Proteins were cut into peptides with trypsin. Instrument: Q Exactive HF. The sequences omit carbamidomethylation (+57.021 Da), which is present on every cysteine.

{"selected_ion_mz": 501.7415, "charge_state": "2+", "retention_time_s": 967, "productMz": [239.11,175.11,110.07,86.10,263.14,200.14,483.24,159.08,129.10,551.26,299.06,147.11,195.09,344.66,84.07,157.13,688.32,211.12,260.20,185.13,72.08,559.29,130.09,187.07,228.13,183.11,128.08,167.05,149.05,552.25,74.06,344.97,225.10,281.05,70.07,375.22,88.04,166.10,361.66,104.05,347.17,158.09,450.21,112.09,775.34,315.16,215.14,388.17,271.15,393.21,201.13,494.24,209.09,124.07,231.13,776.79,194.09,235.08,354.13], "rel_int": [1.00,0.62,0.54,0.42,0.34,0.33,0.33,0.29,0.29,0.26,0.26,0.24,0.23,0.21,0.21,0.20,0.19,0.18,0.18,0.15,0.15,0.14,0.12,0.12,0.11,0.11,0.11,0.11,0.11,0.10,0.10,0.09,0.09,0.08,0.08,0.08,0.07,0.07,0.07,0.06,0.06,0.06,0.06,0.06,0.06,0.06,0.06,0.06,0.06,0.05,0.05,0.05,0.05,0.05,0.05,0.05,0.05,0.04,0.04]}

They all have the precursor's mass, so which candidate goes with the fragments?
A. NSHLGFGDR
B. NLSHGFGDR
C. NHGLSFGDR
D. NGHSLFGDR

(B)

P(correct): 99%
Labelled peaks: immonium L/I = 86.10, immonium D = 88.04, immonium H = 110.07, immonium R-NH3 = 112.09, y1-NH3 = 158.09, a2 = 200.14, b2 = 228.13, b3 = 315.16, y6²⁺ = 344.66, y3 = 347.17, y7²⁺ = 388.17, y4 = 494.24, y5 = 551.26, y6 = 688.32, y7 = 775.34